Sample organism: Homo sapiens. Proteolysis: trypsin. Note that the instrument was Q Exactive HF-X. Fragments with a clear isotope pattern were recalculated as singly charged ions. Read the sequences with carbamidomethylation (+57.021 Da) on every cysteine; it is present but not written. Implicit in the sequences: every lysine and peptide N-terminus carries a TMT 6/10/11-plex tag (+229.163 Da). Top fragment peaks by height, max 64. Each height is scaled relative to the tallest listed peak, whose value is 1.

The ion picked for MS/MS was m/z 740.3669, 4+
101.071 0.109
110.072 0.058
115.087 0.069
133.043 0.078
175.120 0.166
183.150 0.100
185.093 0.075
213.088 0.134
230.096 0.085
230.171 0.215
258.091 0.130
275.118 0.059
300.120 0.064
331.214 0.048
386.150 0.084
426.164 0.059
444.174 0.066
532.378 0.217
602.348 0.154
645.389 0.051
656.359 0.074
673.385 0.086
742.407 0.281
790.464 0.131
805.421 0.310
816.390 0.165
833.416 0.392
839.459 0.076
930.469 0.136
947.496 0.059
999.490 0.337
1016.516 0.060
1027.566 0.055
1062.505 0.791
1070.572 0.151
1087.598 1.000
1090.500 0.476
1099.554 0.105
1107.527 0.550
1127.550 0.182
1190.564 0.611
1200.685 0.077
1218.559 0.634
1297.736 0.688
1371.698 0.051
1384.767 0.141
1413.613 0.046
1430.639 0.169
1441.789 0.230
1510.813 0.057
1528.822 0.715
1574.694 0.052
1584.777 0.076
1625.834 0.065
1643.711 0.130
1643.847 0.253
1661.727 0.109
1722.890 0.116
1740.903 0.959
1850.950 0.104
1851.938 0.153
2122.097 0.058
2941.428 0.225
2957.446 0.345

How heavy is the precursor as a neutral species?
2957.438 Da = 4 × (m/z − 1.00728).

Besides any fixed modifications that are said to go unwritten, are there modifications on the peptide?
None to report.

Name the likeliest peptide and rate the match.
- RSEACPCQPDSGSPLPAEEEKR	0.99

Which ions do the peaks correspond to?
101.071	Imm-Q
133.043	Imm-C(cam)
175.120	y1
185.093	internal SP
213.088	internal PD
230.096	internal CP-CO
230.171	whole tag
258.091	internal CP
300.120	internal PDS
331.214	y3^2
386.150	internal PCQ
444.174	internal PDSGS
532.378	y2
602.348	b3
645.389	a4
656.359	b4-NH3
673.385	b4
790.464	y4
805.421	a5
816.390	b5-NH3
833.416	b5
930.469	b6
1062.505	a7
1070.572	y7-NH3
1087.598	y7
1090.500	b7
1190.564	a8
1200.685	y8
1218.559	b8
1297.736	y9
1384.767	y10
1413.613	b10-NH3
1430.639	b10
1441.789	y11
1510.813	y12-H2O
1528.822	y12
1574.694	b12
1625.834	y13-H2O
1643.711	b13-H2O
1643.847	y13
1661.727	b13
1722.890	y14-H2O
1740.903	y14
1850.950	y15-H2O
1851.938	y15-NH3

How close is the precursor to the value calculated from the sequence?
By calculation the m/z is 740.3667, which means an error of +0.3 ppm.

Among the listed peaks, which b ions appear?
b3, b4, b5, b6, b7, b8, b10, b12 and b13.